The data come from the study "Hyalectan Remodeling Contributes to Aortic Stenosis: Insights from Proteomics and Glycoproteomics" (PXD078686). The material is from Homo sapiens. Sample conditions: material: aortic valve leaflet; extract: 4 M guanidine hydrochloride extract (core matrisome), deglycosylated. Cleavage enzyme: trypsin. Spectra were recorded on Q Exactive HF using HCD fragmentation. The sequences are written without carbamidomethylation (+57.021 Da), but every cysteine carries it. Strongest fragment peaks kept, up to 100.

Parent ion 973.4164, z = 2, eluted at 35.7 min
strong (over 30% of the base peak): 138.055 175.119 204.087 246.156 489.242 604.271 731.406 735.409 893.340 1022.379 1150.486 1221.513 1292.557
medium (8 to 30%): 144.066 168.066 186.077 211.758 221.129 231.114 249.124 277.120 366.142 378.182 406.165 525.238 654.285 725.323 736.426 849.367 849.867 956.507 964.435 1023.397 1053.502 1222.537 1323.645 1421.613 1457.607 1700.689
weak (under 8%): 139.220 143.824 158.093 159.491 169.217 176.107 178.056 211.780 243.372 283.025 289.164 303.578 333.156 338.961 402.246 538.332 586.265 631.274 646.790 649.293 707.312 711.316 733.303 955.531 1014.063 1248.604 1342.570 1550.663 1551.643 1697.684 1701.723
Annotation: y(1) at 175.119, y(2) at 246.156, y(4) at 489.242, y(5) at 604.271, y(6) at 733.303, y(7) at 893.340, y(8) at 1022.379, y(9) at 1150.486, y(10) at 1221.513, y(11) at 1292.557, y(11)++ at 646.790, y(12) at 1421.613, y(12)++ at 711.316, y(13) at 1550.663, y(14) at 1697.684, y(14)++ at 849.367, b(2) at 249.124, b(4) at 525.238, b(5) at 654.285, b(6) at 725.323, b(9) at 1053.502, b(11) at 1342.570, b(12) at 1457.607, b(14) at 1700.689, y(1)-NH3 at 158.093, y(5)-H2O at 586.265, b(2)-H2O at 231.114, b(3)-H2O at 378.182, b(6)-H2O at 707.312, a(2) at 221.129, parent-H2O++ at 964.435, internal-FE at 277.120, internal-FEE at 406.165, y(14)++ iso1 at 849.867
Sequence: FTFEEAAKECEN(+0.98)QDAR (prob. 0.99)
Intensity explained: 65%; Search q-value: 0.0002; Protein match: Versican core protein (VCAN, P13611); Protein positions: 261-276